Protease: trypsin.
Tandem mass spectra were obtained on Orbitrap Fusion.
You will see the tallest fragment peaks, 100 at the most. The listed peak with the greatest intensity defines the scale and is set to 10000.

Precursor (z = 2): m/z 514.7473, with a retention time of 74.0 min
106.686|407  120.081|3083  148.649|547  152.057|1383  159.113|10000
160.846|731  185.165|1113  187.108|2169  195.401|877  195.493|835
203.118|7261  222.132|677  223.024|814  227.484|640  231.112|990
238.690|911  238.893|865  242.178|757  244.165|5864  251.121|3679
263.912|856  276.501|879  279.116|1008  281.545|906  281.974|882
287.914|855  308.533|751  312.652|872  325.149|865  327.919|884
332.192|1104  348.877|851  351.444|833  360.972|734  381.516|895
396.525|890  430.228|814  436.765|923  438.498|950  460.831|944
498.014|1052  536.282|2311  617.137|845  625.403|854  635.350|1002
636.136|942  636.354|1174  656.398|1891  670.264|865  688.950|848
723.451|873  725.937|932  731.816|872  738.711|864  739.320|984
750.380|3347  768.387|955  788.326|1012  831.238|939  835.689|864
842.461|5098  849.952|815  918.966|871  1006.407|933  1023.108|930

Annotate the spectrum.
332.192 = y3 | 536.282 = y5 | 635.350 = y6 | 750.380 = y7 | 279.116 = b2 | 251.121 = a2 | 120.081 = immonium F

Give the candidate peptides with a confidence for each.
FMDVGFNAK
Estimated probability: 0.99